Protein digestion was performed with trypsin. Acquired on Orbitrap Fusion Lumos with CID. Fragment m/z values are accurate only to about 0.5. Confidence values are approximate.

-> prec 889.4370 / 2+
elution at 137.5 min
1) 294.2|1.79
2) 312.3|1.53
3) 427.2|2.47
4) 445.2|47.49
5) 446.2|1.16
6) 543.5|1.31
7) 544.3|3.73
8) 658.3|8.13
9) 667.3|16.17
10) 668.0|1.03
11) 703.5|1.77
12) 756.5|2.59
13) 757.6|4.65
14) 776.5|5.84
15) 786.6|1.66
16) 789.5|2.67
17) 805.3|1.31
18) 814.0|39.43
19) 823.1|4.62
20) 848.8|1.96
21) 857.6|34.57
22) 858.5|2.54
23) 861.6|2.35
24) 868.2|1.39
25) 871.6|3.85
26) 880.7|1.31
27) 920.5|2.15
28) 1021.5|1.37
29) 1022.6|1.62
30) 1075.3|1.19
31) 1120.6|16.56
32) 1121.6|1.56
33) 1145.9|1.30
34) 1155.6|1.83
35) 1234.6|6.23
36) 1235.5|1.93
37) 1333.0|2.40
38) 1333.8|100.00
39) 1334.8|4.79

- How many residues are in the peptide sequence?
  14 residues.

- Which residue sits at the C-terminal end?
  D = aspartate.

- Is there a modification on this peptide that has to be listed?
  Yes - a TMT 6/10/11-plex tag on the N-terminus, carbamidomethylation on C4 and carbamidomethylation on C6.

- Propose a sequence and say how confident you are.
  [TMT6plex]-EALC[Carbamidomethyl]GC[Carbamidomethyl]TVNVPTLD
Assignment confidence: 99%

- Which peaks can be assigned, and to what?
  y4-H2O 427.2
y4 445.2
y4 isotope 446.2
y5 544.3
y6 658.3
y7 757.6
b6 920.5
b7 1021.5
b8 1120.6
b8 isotope 1121.6
b9 1234.6
b10 1333.8
b10 isotope 1334.8

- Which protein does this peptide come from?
  DnaJ homolog subfamily B member 1 (DNAJB1, P25685), residues 264 to 277.

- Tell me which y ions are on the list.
  y4, y5, y6 and y7.

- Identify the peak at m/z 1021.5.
  The ion observed at m/z 1021.5 is b7. It represents the first 7 residues (EALCGCT), charge 1+.

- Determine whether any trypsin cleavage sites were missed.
  Missed cleavages: none.